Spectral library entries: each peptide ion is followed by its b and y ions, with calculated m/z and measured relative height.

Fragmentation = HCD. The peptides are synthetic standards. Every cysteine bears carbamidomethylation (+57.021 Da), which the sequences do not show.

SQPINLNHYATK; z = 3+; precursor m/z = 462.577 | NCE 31
147.113 7 y1
216.098 100 b2
248.160 3 y2
480.749 4 y8(2+)
534.267 4 b9(2+)
537.291 2 y9(2+)
585.817 10 y10(2+)
619.320 3 y5
733.363 4 y6
846.447 2 y7
960.490 9 y8
1067.527 8 b9
1073.574 3 y9

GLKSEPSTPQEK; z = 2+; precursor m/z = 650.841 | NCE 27
147.113 5 y1
171.113 3 b2
276.155 5 y2
299.208 9 b3
345.177 3 y6(2+)
386.240 12 b4
501.267 29 y4
513.267 1 b10(2+)
515.282 42 b5
565.788 68 y10(2+)
577.788 2 b11(2+)
602.314 3 y5
612.335 2 b6
622.330 3 y11(2+)
689.346 4 y6
699.367 2 b7
786.399 100 y7
800.415 11 b8
915.442 20 y8
1002.474 76 y9
1025.526 3 b10
1130.569 6 y10
1154.569 6 b11

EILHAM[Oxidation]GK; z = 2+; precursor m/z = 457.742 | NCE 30
147.113 32 y1
204.134 30 y2
243.134 59 b2
280.136 84 y5(2+)
336.679 79 y6(2+)
351.170 31 y3
356.218 2 b3
393.221 16 y7(2+)
422.207 93 y4
493.277 6 b4
559.266 100 y5
564.314 9 b5
672.350 89 y6
711.349 2 b6
768.371 8 b7
785.434 2 y7

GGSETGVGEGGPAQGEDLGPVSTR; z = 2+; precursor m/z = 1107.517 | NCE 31
175.119 13 y1
202.082 3 b3
276.167 14 y2
331.125 4 b4
363.199 49 y3
432.173 7 b5
462.267 3 y4
489.194 12 b6
559.320 36 y5
588.262 20 b7
616.341 76 y6
645.284 5 b8
663.836 9 y13(2+)
720.857 3 y15(2+)
729.425 65 y7
774.326 6 b9
813.890 8 y17(2+)
831.348 5 b10
844.452 32 y8
863.424 5 y18(2+)
888.369 7 b11
891.935 8 y19(2+)
942.458 8 y20(2+)
973.495 12 y9
1030.516 90 y10
1056.459 6 b13
1158.575 25 y11
1184.518 7 b14
1229.612 9 y12
1326.665 65 y13
1383.686 42 y14
1440.708 96 y15
1569.750 21 y16
1626.772 100 y17
1725.840 6 y18
1782.862 12 y19
1883.909 3 y20

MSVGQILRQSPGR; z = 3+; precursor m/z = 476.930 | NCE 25
175.119 1 y1
219.080 10 b2
318.148 1 b3
329.193 1 y3
350.696 1 y6(2+)
407.238 2 y7(2+)
463.780 3 y8(2+)
527.809 6 y9(2+)
544.284 1 y5
556.320 48 y10(2+)
605.854 64 y11(2+)
649.370 100 y12(2+)

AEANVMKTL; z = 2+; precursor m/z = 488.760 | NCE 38
132.102 13 y1
201.087 100 b2
233.150 17 y2
246.646 1 y4(2+)
272.124 11 b3
296.180 1 y5(2+)
361.245 39 y3
386.167 6 b4
485.235 6 b5
492.285 18 y4
591.353 4 y5
616.276 1 b6
705.396 2 y6
776.433 4 y7
845.419 1 b8

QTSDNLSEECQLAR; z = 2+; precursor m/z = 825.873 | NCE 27
175.119 10 y1
230.114 15 b2
246.156 15 y2
317.146 1 b3
359.240 8 y3
432.173 3 b4
487.299 7 y4
546.215 4 b5
553.269 1 y9(2+)
610.290 1 y10(2+)
647.329 18 y5
659.299 6 b6
746.332 2 b7
761.844 2 y13(2+)
776.372 26 y6
875.374 1 b8
905.415 29 y7
992.447 100 y8
1004.417 1 b9
1105.531 20 y9
1164.447 1 b10
1219.574 12 y10
1292.506 1 b11
1334.600 9 y11
1405.590 1 b12
1421.633 26 y12
1476.627 1 b13
1522.680 3 y13

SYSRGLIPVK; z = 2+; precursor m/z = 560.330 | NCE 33
147.113 64 y1
246.181 21 y2
251.103 2 b2
332.674 3 b6(2+)
338.135 1 b3
343.234 73 y3
389.216 5 b7(2+)
435.282 2 y8(2+)
437.743 26 b8(2+)
456.318 3 y4
487.277 1 b9(2+)
494.236 3 b4
516.814 1 y9(2+)
551.257 1 b5
626.424 1 y6
664.341 20 b6
777.425 100 b7
782.525 1 y7
869.557 2 y8
874.478 1 b8
973.547 26 b9

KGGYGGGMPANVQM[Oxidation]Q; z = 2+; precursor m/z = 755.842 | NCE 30
147.076 53 y1
186.124 6 b2
243.145 2 b3
294.112 100 y2
406.208 6 b4
422.170 26 y3
463.230 3 b5
495.727 11 b11(2+)
520.251 3 b6
521.239 5 y4
545.261 24 b12(2+)
577.273 5 b7
635.282 5 y5
682.808 15 b14(2+)
706.319 5 y6
708.313 92 b8
803.372 38 y7
805.366 4 b9
876.403 29 b10
990.446 43 b11
991.434 15 y9
1089.515 54 b12
1217.573 43 b13

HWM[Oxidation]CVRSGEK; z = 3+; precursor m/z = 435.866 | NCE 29
147.113 96 y1
324.146 91 b2
420.209 8 y4
491.726 47 y8(2+)
515.721 26 b8(2+)
580.242 100 b9(2+)
584.766 77 y9(2+)
835.409 45 y7